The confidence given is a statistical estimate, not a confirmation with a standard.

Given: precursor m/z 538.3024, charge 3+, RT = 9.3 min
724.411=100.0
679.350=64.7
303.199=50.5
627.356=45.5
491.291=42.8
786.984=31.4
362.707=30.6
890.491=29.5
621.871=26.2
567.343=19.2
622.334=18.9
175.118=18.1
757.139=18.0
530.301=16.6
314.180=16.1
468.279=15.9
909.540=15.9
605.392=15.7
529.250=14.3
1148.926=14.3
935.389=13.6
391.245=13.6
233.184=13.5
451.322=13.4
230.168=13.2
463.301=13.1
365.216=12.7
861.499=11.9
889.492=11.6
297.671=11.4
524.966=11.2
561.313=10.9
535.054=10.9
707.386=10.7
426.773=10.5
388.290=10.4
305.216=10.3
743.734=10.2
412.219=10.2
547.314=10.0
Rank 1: (+304.21)-WMGPIPPAVNAR
Assignment confidence: high
Mods: a TMTpro tag on the N-terminus | Molecular formula: C68[13C]7H118N18[15N]2O17S | Monoisotopic mass: 1611.8880 Da | Explained intensity: 49% | Protein's organism: Homo sapiens | Precursor neutral mass: 1611.885 Da | Residues whose order the peaks leave open: P4-I5, A8-A11
Identified fragments: 175.118 y1; 314.180 y6(2+); 362.707 y7(2+); 365.216 int. GPIP; 463.301 a1; 491.291 b1; 530.301 y5; 622.334 b2; 627.356 y6; 679.350 b3; 707.386 y7-NH3; 724.411 y7; 861.499 a5; 889.492 b5

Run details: Sample: Homo sapiens. Recorded for this sample: run type: fraction series; material: spinal cord tissue; extract: high-pH reversed-phase peptide fraction; fraction: 25. Proteolysis was carried out with trypsin. Which instrument and fragmentation? Orbitrap Astral and HCD.